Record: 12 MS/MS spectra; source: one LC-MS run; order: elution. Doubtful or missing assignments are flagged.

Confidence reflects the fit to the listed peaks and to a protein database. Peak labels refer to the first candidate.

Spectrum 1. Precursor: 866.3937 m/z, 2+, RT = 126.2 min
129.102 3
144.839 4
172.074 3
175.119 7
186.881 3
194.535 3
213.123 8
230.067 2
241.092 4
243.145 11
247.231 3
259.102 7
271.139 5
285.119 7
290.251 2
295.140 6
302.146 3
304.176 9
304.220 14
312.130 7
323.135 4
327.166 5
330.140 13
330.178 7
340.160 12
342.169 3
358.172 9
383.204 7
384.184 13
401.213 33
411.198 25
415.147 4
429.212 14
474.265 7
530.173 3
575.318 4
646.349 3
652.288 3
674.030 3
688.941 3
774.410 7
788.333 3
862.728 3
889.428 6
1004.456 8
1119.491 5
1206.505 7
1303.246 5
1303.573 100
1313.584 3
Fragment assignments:
- y1, 175.119
- y4, 474.265
- y5, 575.318
- y6, 646.349
- y7, 774.410
- y8, 889.428
- y9, 1004.456
- y10, 1119.491
- y11, 1206.505
- y12, 1303.573
- y12²⁺, 652.288
- b5, 330.140
- b6, 429.212
- b5-H2O, 312.130
- b6-H2O, 411.198
- a5, 302.146
- a6, 401.213
- internal SGGG, 259.102
- internal GGGV, 271.139
- internal QATG, 358.172
- internal PSDD, 415.147
- internal PSDDD, 530.173
Ranked matches:
- ASGGGVPSDDDQATGLER - 0.99
Formula: C68H110N22O31
Error: +1.2 ppm
Share of listed intensity explained: 65%
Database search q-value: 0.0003
From protein: Cytochrome c oxidase subunit 5B, mitochondrial (COX5B, F7IRX3)
Neutral mass: 1730.773 Da
Termini: one end was not made by the enzyme

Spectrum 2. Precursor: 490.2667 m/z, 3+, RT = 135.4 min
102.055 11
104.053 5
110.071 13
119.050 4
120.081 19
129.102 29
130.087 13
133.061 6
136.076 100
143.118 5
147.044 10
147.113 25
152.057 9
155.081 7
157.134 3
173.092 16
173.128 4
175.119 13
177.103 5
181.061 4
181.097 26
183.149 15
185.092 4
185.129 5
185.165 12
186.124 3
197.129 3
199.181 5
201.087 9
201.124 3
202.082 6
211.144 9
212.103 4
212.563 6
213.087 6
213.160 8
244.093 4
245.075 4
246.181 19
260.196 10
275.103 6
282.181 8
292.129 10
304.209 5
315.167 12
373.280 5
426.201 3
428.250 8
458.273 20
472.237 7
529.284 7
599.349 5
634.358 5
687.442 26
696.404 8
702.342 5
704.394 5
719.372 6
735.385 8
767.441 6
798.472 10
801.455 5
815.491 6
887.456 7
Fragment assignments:
- y1, 175.119
- y4, 458.273
- y6, 702.342
- y8, 887.456
- y10²⁺, 529.284
- y12²⁺, 634.358
- b2, 201.087
- a2, 173.092
- Imm-E, 102.055
Ranked matches:
- AEPLAVGKEDPVSR isolated at M+1 - 0.80
- none of these - 0.20
Neutral mass: 1467.778 Da (M+1 peak)

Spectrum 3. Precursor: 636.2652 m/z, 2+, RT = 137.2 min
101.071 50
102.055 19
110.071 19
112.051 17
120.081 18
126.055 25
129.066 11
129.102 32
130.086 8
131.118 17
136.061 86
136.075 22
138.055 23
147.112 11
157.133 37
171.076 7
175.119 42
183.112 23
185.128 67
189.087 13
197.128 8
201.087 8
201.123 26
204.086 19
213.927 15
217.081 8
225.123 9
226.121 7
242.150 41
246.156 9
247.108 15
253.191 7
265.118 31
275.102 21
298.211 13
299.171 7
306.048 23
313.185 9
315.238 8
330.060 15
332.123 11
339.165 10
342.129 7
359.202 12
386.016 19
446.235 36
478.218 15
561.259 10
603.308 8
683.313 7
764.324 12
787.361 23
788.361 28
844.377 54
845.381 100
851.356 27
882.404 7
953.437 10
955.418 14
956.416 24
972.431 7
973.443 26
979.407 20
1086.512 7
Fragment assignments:
- y1, 175.119
- y2, 246.156
- y5, 603.308
- y6, 764.324
- y7, 851.356
- y9, 979.407
- b2-H2O, 275.102
- b3-H2O, 332.123
- a1, 102.055
- a2, 265.118
- Imm-Y, 136.075
Ranked matches:
- EYGASC(cm)EDIAR - 0.95
Formula: C51H78N14O22S
Error: +1.8 ppm
Share of listed intensity explained: 17%
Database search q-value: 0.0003
Neutral mass: 1270.516 Da
Termini: one end was not made by the enzyme

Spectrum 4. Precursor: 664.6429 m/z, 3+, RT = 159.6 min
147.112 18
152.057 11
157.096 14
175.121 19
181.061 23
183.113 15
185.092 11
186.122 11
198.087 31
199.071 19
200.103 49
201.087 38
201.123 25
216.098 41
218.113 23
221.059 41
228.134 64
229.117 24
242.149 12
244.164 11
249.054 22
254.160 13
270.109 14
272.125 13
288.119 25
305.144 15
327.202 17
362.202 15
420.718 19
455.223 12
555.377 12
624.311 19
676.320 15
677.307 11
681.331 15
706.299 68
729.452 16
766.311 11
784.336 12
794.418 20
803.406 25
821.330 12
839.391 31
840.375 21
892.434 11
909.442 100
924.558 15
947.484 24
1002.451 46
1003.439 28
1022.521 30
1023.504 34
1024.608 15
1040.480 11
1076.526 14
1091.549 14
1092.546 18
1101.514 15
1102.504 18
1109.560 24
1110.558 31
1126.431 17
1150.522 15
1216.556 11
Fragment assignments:
- y1, 147.112
- y7, 729.452
- y9, 947.484
- y10, 1076.526
- b7, 784.336
Ranked matches:
- AMHQSQTMEGC(cm)SSPIVVK isolated at M+1 - 0.80
- none of these - 0.20
Neutral mass: 1990.907 Da (M+1 peak)

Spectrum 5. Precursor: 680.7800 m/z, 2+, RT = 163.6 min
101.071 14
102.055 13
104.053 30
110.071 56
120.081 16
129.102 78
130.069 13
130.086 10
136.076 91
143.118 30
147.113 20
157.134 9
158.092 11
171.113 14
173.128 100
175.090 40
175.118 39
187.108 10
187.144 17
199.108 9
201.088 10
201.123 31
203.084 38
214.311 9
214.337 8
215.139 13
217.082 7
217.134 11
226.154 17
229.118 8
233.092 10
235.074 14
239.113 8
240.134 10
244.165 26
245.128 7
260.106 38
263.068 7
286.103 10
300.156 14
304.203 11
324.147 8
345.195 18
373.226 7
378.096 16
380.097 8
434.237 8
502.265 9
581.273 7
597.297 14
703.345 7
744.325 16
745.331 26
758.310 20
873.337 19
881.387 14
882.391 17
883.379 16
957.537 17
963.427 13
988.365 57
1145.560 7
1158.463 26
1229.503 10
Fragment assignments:
- y1, 175.118
- y4, 434.237
- y5, 597.297
- y6, 758.310
- y7, 873.337
- y8, 988.365
- y10, 1158.463
- y11, 1229.503
- b2, 203.084
- b3, 260.106
- y1-NH3, 158.092
- a2, 175.090
- Imm-M, 104.053
- Imm-Y, 136.076
Ranked matches:
- MAGIDDC(cm)YTSAR - 0.99
Formula: C54H85N15O22S2
Error: +1.4 ppm
Share of listed intensity explained: 34%
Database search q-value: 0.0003
Neutral mass: 1359.545 Da
Termini: one end was not made by the enzyme

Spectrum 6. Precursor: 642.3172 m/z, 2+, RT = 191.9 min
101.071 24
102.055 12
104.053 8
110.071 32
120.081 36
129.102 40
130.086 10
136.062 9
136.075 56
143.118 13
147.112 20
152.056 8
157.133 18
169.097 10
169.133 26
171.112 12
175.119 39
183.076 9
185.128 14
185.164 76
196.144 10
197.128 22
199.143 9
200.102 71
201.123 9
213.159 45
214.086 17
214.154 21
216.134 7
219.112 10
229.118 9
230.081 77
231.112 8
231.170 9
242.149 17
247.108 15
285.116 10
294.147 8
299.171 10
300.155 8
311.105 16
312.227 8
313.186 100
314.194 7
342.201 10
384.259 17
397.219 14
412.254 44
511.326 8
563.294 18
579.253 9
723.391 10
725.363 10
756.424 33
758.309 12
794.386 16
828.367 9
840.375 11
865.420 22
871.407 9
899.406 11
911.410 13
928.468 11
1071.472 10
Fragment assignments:
- y3, 397.219
- y6, 758.309
- y7, 871.407
- y9, 1071.472
- b2, 213.159
- b3, 342.201
- y2-H2O, 242.149
- a2, 185.164
- Imm-Q, 101.071
- Imm-E, 102.055
- Imm-H, 110.071
Ranked matches:
- LVEALC(cm)AEHQI - 0.70
- none of these - 0.30
Neutral mass: 1282.620 Da

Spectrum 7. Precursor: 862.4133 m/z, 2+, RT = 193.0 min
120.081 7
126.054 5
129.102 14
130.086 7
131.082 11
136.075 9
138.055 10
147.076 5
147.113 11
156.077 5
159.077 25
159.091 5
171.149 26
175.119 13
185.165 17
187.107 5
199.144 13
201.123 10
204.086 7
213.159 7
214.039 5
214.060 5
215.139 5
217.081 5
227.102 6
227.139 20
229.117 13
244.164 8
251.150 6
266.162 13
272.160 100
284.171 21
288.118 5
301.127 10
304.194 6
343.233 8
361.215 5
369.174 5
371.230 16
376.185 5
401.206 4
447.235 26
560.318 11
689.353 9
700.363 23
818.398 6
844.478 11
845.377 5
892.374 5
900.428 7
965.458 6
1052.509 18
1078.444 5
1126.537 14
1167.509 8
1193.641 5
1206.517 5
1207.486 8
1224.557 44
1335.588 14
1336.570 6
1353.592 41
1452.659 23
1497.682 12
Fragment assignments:
- y1, 147.113
- y2, 284.171
- y3, 447.235
- y4, 560.318
- y5, 689.353
- y6, 818.398
- y7, 965.458
- y8, 1052.509
- y9, 1167.509
- y10, 1224.557
- y11, 1353.592
- y12, 1452.659
- b2, 159.077
- b3, 272.160
- b4, 371.230
- y1-H2O, 129.102
- y1-NH3, 130.086
- y2-H2O, 266.162
- y11-H2O, 1335.588
- y11-NH3, 1336.570
- a2, 131.082
- a3, 244.164
- a4, 343.233
- internal IV-CO, 185.165
- internal VE-CO, 201.123
- internal IV, 213.159
- internal VE, 229.117
- internal YH, 301.127
- Imm-F, 120.081
- Imm-Y, 136.075
Ranked matches:
- SAIVEGDSFEEIYHK - 0.99
Formula: C77H114N18O27
Error: +1.1 ppm
Share of listed intensity explained: 65%
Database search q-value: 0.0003
Neutral mass: 1722.812 Da
Termini: one end was not made by the enzyme

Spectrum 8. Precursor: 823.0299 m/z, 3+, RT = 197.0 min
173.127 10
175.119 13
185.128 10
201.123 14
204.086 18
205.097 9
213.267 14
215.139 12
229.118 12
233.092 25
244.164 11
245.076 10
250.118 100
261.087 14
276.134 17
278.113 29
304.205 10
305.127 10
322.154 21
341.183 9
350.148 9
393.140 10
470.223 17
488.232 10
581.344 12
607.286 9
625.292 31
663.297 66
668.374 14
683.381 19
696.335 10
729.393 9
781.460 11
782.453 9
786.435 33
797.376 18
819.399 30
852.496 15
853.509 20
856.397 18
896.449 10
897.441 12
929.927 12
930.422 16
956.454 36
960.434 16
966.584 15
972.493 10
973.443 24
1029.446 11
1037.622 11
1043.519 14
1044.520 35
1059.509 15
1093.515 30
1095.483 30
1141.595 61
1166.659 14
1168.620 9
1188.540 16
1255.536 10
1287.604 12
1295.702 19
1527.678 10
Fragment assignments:
- y6, 663.297
- y7, 819.399
- y8, 956.454
- y9, 1093.515
- y14²⁺, 856.397
- y15²⁺, 929.927
- y16²⁺, 973.443
- y18²⁺, 1095.483
- b2, 278.113
- b3, 393.140
- y8-NH3²⁺, 470.223
- y17-NH3²⁺, 1029.446
- b2-NH3, 261.087
- a2, 250.118
- y15²⁺ iso1, 930.422
Ranked matches:
- NYDESFFEDQVHHRPPASEY - 0.90
Formula: C110H147N29O37
Error: +6.7 ppm
Share of listed intensity explained: 37%
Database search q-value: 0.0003
Neutral mass: 2466.068 Da
Termini: one end was not made by the enzyme

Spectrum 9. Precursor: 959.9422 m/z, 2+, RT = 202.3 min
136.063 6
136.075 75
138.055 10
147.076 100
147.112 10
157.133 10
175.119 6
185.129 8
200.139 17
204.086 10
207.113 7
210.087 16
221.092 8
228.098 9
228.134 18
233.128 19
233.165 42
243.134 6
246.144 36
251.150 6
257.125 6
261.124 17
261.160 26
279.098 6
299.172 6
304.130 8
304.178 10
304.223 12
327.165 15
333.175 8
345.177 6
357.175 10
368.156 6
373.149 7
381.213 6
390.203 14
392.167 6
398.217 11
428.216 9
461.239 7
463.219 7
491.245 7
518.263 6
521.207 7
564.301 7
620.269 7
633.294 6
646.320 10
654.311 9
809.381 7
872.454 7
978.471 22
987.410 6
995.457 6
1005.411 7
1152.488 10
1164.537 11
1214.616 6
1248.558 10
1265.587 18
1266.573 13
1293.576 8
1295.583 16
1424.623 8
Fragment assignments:
- y1, 147.076
- y2, 246.144
- y3, 333.175
- y5, 491.245
- y6, 654.311
- b2, 261.160
- b3, 390.203
- b4, 461.239
- b5, 518.263
- b6, 646.320
- b7, 809.381
- b10, 1152.488
- b11, 1265.587
- y2-H2O, 228.134
- b11-NH3, 1248.558
- a2, 233.165
- internal YG, 221.092
- internal IE, 243.134
- internal AGQ, 257.125
- internal GTSV, 345.177
- Imm-Y, 136.075
Ranked matches:
- FIEAGQYNDNLYGTSVQ - 0.99
Formula: C85H123N21O30
Error: -2.4 ppm
Share of listed intensity explained: 51%
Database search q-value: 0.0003
Neutral mass: 1917.870 Da
Termini: one end was not made by the enzyme

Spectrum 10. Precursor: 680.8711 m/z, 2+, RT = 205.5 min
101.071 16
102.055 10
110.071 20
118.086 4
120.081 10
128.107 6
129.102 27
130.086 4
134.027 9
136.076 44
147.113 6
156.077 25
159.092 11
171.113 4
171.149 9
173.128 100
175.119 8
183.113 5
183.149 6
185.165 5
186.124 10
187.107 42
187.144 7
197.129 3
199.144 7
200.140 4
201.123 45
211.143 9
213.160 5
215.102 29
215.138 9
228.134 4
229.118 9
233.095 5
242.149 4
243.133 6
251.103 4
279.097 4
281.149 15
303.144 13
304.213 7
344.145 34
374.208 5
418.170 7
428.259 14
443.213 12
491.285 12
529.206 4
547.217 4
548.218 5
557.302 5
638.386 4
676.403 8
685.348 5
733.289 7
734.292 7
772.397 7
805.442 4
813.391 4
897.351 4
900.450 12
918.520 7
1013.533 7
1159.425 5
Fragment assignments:
- y1, 118.086
- y2, 281.149
- y4, 491.285
- y6, 676.403
- y7, 805.442
- y8, 918.520
- b2, 215.102
- b3, 344.145
- b4, 443.213
- a2, 187.107
- internal PIY, 374.208
- Imm-E, 102.055
- Imm-Y, 136.076
Ranked matches:
- DVEVLEGKPIYV - 0.99
Formula: C63H101N13O20
Error: -0.7 ppm
Share of listed intensity explained: 30%
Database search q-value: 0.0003
Neutral mass: 1359.728 Da
Termini: one end was not made by the enzyme

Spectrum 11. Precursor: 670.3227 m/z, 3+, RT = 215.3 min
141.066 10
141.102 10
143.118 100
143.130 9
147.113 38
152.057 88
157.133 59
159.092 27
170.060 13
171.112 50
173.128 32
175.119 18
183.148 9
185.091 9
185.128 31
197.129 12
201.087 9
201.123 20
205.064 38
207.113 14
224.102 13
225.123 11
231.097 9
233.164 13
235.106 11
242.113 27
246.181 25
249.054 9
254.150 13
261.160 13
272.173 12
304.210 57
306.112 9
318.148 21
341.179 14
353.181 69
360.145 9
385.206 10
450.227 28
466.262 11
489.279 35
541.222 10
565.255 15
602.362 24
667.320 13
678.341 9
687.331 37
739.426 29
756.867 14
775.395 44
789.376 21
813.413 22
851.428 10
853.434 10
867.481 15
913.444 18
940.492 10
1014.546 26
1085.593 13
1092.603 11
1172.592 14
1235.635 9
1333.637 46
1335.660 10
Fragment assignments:
- y1, 147.113
- y2, 246.181
- y4, 489.279
- y5, 602.362
- y6, 739.426
- y7, 867.481
- y8, 1014.546
- y9, 1085.593
- y11, 1333.637
- y11²⁺, 667.320
- b2, 171.112
- b3, 318.148
- b3-CH4SO, 254.150
- a2, 143.118
- internal M(ox)GT, 306.112
- Imm-W, 159.092
Ranked matches:
- GLM(ox)GTTVC(cm)SAFQHLGWVK - 0.99
Formula: C89H137N23O26S2
Error: -4.2 ppm
Share of listed intensity explained: 34%
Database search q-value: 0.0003
From protein: Glutathione S-transferase 3, mitochondrial (MGST3, U3F5B8)
Neutral mass: 2007.946 Da
Termini: one end was not made by the enzyme

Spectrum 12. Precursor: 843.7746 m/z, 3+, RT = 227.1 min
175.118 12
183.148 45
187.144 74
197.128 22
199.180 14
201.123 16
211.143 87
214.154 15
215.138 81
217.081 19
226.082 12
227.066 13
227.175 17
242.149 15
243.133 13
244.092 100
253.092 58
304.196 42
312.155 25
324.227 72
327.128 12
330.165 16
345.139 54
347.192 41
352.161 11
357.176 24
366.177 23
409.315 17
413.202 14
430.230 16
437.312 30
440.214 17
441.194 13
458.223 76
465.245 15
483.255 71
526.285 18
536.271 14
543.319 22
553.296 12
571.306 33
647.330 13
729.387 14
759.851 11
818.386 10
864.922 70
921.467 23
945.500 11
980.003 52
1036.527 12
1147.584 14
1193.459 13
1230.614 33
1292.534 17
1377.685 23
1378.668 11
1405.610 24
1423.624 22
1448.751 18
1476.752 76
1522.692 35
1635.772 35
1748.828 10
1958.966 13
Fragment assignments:
- y4, 483.255
- y6, 729.387
- y9, 1147.584
- y11, 1423.624
- y12, 1522.692
- y13, 1635.772
- y13²⁺, 818.386
- y16²⁺, 980.003
- b2, 215.138
- b3, 330.165
- b4, 458.223
- b5, 571.306
- y4-H2O, 465.245
- y11-H2O, 1405.610
- b2-H2O, 197.128
- b3-H2O, 312.155
- b4-H2O, 440.214
- b4-NH3, 441.194
- b5-H2O, 553.296
- a2, 187.144
- a4, 430.230
- internal LPL, 324.227
- internal TDQ-H2O, 327.128
- internal TDQ, 345.139
- internal VHD, 352.161
- internal DQL, 357.176
- internal HDL, 366.177
- internal LPLI, 437.312
Ranked matches:
- LTDQLPLIIVC(cm)DRFDFVHDLV - 0.99
Formula: C116H181N27O34S
Error: +1.4 ppm
Share of listed intensity explained: 49%
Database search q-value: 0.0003
Neutral mass: 2528.302 Da
Termini: one end was not made by the enzyme

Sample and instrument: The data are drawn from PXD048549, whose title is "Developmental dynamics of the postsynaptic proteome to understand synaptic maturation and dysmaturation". Species in the dataset: Callithrix jacchus and Mus musculus. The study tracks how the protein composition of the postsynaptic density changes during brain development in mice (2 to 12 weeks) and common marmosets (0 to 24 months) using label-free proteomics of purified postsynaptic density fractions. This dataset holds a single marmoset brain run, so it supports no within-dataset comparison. Postsynaptic density purified by differential and sucrose gradient centrifugation; reduction, carboxymethylation, desalting, trypsin digestion; nano-LC C18 250 min gradient on Q Exactive HF-X, positive mode, top-10 data-dependent acquisition, label-free quantification. Protein cleavage by trypsin. Instrument used: Q Exactive HF-X. Fragmentation used: HCD.